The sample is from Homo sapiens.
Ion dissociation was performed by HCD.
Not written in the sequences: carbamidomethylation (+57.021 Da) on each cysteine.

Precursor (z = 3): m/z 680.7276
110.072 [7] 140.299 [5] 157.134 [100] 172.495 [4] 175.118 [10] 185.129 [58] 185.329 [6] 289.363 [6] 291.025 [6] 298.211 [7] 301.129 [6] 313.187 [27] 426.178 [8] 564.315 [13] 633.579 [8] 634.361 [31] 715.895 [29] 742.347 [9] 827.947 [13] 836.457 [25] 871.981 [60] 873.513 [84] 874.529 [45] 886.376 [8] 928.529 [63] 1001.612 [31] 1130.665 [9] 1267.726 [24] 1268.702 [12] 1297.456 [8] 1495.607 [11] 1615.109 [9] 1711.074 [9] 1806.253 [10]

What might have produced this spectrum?
#1 AILAQLYHEKPLVFLER [99%]

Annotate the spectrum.
110.072 is imm H, 157.134 is a2, 175.118 is y1, 185.129 is b2, 298.211 is b3, 301.129 is int. YH, 313.187 is int. LAQ, 564.315 is y4, 634.361 is y10++, 715.895 is y11++, 827.947 is y13-NH3++, 836.457 is y13++, 871.981 is y14++, 873.513 is y7, 928.529 is y15++, 1001.612 is y8, 1130.665 is y9, 1267.726 is y10

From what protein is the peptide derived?
Coiled-coil domain-containing protein 97 (CCDC97, Q96F63), residues 94 to 110.

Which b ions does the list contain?
b2 and b3.

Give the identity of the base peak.
The peak at m/z 157.134 belongs to a2, i.e. the first 2 residues (AI), charge 1+, minus CO.